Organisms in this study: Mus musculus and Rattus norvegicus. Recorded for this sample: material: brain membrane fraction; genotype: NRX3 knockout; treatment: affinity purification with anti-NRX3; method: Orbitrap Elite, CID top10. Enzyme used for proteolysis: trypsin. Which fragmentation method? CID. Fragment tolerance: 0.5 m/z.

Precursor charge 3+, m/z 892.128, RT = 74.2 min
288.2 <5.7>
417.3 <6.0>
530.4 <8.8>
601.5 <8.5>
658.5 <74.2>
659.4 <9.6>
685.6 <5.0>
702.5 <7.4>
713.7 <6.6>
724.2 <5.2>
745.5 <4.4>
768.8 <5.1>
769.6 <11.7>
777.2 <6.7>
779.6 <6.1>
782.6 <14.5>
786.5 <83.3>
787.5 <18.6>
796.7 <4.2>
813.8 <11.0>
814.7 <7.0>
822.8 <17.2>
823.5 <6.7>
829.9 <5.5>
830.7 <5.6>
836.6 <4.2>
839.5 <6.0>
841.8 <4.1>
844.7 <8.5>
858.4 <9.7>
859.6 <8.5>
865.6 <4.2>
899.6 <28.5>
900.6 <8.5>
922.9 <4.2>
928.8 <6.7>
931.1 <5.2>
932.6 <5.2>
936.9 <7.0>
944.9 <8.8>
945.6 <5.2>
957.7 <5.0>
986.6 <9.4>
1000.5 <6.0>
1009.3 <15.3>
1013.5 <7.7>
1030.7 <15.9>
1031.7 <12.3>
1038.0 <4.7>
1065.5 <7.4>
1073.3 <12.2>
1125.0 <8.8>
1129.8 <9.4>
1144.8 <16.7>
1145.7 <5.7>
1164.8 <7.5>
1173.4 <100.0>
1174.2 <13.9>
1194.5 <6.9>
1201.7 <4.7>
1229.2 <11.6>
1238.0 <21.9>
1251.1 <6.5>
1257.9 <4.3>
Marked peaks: y2 +LR 288.2; y3 +E 417.3; y4 +L 530.4; y5 +A 601.5; y6 +G 658.5; y7 +Q 786.5; y8 +I 899.6; y9 +M 1030.7; y10 +N 1144.8; y11 +L 1257.9; y16²⁺ 928.8; y19²⁺ +YND 1125.0; y20²⁺ +P 1173.4; y20³⁺ 782.6; y21²⁺ +E 1238.0; b8 932.6; b16²⁺ 944.9; b17²⁺ +Q 1009.3; b19²⁺ +GA 1073.3; b20²⁺ +L 1129.8; y7-NH3 769.6; y14²⁺ or b14²⁺ 822.8; y6+i 659.4; y7+i 787.5; y8+i 900.6; y10+i 1145.7
First choice: VTEPYNDLVKEELNMIQGALELR, 0.99
Mods: none
Calculated monoisotopic mass: 2673.3684 Da
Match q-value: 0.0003
Measured neutral mass: 2673.362 Da
Stretches of unproven order: V1-T2, Y5-D7, V9-E12, L22-R23